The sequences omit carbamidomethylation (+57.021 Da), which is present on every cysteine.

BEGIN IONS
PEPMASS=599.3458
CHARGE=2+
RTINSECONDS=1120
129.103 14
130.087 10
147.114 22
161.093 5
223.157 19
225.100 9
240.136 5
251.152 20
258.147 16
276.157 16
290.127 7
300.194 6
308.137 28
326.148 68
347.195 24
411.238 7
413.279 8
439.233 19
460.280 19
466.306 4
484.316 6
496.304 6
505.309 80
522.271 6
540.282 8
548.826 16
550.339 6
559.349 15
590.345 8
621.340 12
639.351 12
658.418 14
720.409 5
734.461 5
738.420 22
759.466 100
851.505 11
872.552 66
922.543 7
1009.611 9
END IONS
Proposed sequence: TSHITVVLAEK
Reliability: firm
Modifications: none; Elemental formula: C53H92N14O17; Error: +0.5 ppm; Share of listed intensity explained: 96%; Bonds covered: 10 of 10; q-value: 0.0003; Protein match: Large ribosomal subunit protein uL22 (rplV, Q1Q152); Protein positions: 100-110; Species: Kuenenia stuttgartiensis; Neutral mass: 1196.677 Da
Peak annotations:
  147.114 y1
  276.157 y2
  347.195 y3
  460.280 y4
  559.349 y5
  658.418 y6
  759.466 y7
  872.552 y8
  1009.611 y9
  505.309 y9^2
  548.826 y10^2
  326.148 b3
  439.233 b4
  540.282 b5
  639.351 b6
  738.420 b7
  851.505 b8
  922.543 b9
  129.103 y1-H2O
  130.087 y1-NH3
  258.147 y2-H2O
  496.304 y9-H2O^2
  308.137 b3-H2O
  522.271 b5-H2O
  621.340 b6-H2O
  720.409 b7-H2O
  161.093 a2
  411.238 a4
  590.345 prec-H2O^2
  223.157 internal HI-CO
  225.100 internal SH
  251.152 internal HI
  300.194 internal TVV
  413.279 internal ITVV

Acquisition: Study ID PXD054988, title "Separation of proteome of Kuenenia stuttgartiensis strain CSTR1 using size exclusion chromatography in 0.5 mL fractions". Taxon: Candidatus Kuenenia stuttgartensis. Sample details: run type: fraction series; strain: CSTR1; material: cell extract; extract: size exclusion fraction F3 (0.5 mL); fraction: F3. Digestion protease: trypsin. Data were collected with HCD fragmentation on Orbitrap Fusion.